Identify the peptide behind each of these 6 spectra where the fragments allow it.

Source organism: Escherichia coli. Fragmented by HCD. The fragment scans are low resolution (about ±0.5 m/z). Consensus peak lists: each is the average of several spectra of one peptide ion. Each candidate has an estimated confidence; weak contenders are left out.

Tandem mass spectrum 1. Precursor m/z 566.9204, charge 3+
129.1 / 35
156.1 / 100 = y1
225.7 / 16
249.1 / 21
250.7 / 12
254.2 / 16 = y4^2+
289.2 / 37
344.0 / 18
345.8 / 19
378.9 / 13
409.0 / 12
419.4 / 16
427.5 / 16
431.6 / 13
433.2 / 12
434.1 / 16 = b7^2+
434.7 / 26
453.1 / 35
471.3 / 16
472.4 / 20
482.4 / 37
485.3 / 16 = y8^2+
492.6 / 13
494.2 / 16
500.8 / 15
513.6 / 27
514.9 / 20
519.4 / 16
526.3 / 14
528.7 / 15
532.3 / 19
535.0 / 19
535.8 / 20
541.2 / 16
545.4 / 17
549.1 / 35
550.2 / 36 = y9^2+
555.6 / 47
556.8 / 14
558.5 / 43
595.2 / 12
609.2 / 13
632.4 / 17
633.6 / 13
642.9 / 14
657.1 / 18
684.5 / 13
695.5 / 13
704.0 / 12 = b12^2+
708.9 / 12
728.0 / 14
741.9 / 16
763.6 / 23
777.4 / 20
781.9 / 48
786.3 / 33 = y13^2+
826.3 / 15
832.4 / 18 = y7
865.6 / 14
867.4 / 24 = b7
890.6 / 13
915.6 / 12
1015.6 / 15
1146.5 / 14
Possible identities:
1. KN(+0.98)EDIEHSHTVDHH (0.98)
From protein: Multidrug efflux pump subunit AcrB (acrB, P31224); Taxon: Escherichia coli; Order not fixed by the main ion series: N2-I5, S8-T10, V11-D12

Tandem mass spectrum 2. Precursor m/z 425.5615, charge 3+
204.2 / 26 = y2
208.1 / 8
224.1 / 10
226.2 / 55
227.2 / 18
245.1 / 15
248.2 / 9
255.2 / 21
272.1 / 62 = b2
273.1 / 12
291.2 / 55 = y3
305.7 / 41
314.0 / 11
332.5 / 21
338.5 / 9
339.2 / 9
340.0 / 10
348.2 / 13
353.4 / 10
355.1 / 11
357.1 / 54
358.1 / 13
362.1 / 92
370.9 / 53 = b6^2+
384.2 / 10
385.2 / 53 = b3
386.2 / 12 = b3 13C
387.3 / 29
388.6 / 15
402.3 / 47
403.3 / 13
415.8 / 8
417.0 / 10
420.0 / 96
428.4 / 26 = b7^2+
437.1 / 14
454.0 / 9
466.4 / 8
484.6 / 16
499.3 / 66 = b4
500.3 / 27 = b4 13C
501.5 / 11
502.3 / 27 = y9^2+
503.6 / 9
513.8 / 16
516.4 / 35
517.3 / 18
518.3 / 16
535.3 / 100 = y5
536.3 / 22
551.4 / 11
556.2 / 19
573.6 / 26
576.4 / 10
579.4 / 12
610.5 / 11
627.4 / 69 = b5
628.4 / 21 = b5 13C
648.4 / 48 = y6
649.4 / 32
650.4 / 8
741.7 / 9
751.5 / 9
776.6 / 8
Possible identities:
1. RDINKLDESGK (0.99)
From protein: HTH-type transcriptional regulator UlaR (ulaR, P0A9W0); Taxon: Escherichia coli; Order not fixed by the main ion series: R1-D2, G10-K11

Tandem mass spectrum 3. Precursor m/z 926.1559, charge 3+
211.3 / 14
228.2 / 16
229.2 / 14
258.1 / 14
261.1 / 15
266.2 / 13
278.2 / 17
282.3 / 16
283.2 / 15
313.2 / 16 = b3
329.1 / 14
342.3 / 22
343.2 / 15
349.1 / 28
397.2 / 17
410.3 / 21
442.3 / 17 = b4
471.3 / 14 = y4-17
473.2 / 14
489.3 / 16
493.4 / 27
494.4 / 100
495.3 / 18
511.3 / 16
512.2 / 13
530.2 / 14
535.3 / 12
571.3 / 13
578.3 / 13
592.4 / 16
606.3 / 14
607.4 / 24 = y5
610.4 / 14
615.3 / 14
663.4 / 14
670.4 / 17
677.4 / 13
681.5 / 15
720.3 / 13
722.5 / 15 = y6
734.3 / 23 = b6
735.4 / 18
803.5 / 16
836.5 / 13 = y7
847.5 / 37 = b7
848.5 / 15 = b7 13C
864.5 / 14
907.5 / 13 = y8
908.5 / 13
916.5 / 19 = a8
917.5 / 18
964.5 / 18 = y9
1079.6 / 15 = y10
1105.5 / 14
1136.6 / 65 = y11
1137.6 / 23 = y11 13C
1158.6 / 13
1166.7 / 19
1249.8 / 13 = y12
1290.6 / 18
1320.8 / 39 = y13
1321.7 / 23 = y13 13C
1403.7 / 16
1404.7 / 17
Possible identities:
1. LAQEYEIPLAQTVAIGDGANDL(+6.02)PMIK (0.99)
From protein: Phosphoserine phosphatase (serB, P0AGB0); Taxon: Escherichia coli; Order not fixed by the main ion series: L1-Q3, Y5-E6, P8-V13, L22-K26

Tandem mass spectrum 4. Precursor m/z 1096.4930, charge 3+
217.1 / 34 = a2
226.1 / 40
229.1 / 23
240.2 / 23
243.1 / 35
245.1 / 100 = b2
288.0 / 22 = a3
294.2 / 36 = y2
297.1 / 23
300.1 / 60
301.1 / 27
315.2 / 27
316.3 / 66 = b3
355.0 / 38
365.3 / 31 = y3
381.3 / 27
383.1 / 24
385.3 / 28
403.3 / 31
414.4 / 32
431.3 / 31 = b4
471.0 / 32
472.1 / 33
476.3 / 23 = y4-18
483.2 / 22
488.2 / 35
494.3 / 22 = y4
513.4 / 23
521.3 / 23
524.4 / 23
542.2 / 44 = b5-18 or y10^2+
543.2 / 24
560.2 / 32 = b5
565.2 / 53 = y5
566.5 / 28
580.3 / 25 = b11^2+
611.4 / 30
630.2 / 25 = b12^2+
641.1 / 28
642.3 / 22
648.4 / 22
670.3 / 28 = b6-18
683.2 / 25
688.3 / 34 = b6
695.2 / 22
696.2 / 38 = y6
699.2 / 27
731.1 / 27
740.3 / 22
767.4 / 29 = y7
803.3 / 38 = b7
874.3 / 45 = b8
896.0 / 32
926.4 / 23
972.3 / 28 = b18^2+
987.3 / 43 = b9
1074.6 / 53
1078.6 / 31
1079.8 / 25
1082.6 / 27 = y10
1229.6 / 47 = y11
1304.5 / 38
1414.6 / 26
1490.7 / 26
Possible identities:
1. DEADEKDAIATVNKQEDAN(+0.98)FSNNAMAEAFK (0.65)
2. DEADEKDAIATVN(+0.98)KQEDANFSNNAMAEAFK (0.30)
Same sequence; the site is what is uncertain.
From protein: Small ribosomal subunit protein bS1 (rpsA, P0AG67); Taxon: Escherichia coli

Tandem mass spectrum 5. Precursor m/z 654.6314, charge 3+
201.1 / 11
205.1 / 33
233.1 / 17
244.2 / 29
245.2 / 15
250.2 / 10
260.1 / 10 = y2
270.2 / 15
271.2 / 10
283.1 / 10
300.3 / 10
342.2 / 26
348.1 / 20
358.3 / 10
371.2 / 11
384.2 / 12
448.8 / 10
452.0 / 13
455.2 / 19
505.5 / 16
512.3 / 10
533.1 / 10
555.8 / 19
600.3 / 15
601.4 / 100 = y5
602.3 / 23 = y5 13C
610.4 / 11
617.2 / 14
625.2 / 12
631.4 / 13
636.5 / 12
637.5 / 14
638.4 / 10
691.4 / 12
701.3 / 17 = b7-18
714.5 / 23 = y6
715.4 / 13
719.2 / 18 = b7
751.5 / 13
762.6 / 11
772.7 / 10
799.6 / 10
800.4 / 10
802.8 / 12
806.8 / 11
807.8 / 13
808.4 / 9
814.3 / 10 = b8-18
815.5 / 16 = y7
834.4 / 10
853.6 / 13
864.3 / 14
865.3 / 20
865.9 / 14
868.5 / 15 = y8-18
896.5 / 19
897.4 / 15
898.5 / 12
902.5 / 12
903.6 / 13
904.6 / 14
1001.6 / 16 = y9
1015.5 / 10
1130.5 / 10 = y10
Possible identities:
1. N(+0.98)GGDMGWLEDATIPDELK (0.90)
From protein: Periplasmic chaperone PpiD (ppiD, P0ADY1); Taxon: Escherichia coli; Order not fixed by the main ion series: N1-W7, D10-A11, P14-E16, L17-K18

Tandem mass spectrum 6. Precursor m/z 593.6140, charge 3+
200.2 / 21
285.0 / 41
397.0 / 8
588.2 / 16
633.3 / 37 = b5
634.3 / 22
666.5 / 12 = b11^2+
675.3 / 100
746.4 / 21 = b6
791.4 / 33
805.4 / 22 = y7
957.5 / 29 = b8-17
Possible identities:
1. ILEQC(+45.99)LNNMPEGPFK (0.60)
2. another sequence or form (0.40)